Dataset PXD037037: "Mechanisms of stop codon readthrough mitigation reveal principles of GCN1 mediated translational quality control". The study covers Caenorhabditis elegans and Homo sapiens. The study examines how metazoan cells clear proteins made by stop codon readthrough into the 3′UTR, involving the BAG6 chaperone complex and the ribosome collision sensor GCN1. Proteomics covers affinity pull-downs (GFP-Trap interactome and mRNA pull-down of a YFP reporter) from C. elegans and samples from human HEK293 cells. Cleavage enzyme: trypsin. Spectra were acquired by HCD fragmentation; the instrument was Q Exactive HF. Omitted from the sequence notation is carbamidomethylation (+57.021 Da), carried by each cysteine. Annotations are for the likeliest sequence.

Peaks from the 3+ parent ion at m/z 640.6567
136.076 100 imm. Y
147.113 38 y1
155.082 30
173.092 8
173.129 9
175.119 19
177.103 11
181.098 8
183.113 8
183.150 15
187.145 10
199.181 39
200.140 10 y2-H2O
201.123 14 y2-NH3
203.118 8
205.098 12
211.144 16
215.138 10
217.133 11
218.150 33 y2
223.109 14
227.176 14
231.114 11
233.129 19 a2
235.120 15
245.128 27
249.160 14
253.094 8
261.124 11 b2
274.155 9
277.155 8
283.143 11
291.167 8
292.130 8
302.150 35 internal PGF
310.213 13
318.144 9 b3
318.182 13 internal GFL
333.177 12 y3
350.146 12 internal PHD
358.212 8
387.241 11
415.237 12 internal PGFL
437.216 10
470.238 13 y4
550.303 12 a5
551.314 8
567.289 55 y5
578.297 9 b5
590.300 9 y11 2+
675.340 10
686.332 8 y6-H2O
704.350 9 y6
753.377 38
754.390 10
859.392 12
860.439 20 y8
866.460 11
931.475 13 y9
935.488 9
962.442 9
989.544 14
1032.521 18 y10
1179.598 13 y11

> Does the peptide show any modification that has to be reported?
None to report.

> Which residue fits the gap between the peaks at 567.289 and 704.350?
Between the peaks lies a gap of 137.061, matching histidine (H), for which the residue mass is 137.059.

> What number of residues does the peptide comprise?
17 amino acid residues.

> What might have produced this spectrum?
1. YPGFLYFTAGVHPHDAK (confidence 0.99)